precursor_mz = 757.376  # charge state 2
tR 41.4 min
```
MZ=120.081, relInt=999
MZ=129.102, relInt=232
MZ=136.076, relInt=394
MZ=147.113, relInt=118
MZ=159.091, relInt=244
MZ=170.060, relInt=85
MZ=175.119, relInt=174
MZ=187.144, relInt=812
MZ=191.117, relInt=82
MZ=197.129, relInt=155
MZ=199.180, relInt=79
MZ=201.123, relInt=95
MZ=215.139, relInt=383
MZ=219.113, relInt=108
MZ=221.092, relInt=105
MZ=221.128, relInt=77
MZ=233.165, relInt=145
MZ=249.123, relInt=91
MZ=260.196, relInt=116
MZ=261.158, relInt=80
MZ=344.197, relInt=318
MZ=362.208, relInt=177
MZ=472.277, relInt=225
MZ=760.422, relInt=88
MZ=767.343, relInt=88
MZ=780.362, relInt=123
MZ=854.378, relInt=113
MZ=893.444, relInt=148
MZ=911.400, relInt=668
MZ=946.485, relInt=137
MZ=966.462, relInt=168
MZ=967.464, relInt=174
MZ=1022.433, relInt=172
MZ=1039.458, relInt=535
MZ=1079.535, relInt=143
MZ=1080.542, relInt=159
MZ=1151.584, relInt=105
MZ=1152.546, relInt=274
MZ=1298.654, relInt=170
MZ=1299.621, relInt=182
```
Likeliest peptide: LTFLQGSWNYER (99%)
Formula: C70H100N18O20
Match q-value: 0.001
Measured neutral mass: 1512.737 Da
Peak annotations: 120.081 -> imm(F), 136.076 -> imm(Y), 159.091 -> imm(W), 175.119 -> y1, 187.144 -> a2, 197.129 -> b2-H2O, 215.139 -> b2, 221.128 -> internal-TF-CO, 233.165 -> internal-FL-CO, 249.123 -> internal-TF, 261.158 -> internal-FL, 344.197 -> b3-H2O, 362.208 -> b3, 767.343 -> y5, 854.378 -> y6, 911.400 -> y7, 1022.433 -> y8-NH3, 1039.458 -> y8, 1152.546 -> y9, 1299.621 -> y10

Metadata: The peptides result from digestion with trypsin. Which instrument and fragmentation? Q Exactive HF and HCD.